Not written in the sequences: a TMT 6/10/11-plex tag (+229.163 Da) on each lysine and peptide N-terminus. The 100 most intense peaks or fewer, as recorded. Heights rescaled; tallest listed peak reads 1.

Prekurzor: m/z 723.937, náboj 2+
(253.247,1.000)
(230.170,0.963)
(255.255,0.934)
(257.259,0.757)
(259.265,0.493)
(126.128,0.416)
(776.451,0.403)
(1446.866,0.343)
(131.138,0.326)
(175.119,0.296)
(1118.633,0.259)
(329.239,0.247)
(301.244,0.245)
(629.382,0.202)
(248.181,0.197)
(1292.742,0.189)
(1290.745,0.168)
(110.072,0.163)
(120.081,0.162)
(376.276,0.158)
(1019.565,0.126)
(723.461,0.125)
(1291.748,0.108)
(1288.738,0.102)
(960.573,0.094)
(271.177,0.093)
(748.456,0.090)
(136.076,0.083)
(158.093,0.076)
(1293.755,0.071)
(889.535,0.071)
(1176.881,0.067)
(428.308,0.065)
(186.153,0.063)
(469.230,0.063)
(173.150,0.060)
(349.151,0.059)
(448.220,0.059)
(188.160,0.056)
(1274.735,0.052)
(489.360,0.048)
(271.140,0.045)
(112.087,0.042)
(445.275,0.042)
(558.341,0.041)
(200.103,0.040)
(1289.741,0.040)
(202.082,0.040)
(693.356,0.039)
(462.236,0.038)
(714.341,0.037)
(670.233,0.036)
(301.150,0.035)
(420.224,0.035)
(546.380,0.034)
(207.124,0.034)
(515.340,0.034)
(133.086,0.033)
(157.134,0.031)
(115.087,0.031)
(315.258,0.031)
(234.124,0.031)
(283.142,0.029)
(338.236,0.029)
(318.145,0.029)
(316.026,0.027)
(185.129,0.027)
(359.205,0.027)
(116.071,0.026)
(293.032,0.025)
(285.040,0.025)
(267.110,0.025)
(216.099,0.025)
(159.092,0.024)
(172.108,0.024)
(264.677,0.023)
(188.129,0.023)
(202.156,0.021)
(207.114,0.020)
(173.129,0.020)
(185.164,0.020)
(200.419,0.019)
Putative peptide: VVSNFIAQALR
Confidence in the match: low, 50%
Not ruled out: VVSNFIAQAIR - low, 50%
Mass alone cannot separate the I and L versions.
Measured neutral mass: 1445.859 Da
Identified fragments (best match): intact tag 230.170 | reporter 126.128 | b5 776.451 | precursor 1446.866 | reporter 131.138 | y1 175.119 | y10 1118.633 | b1 329.239 | a1 301.244 | b4 629.382 | F immonium 120.081 | y9 1019.565 | b7 960.573 | y2-NH3 271.177 | a5 748.456 | y1-NH3 158.093 | b6 889.535 | b2 428.308 | int SNF 349.151 | int VSNF 448.220 | int AQA 271.140 | R-NH3 immonium 112.087 | y5 558.341 | int SNFI 462.236 | int VSN 301.150 | b3 515.340 | int VSN-H2O 283.142

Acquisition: Taxonomy: Lathyrus oleraceus subsp. oleraceus. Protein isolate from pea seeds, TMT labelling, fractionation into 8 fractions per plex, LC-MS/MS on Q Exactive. Sample details: material: seed protein isolate. Protease: trypsin. For these measurements the instrument was Q Exactive.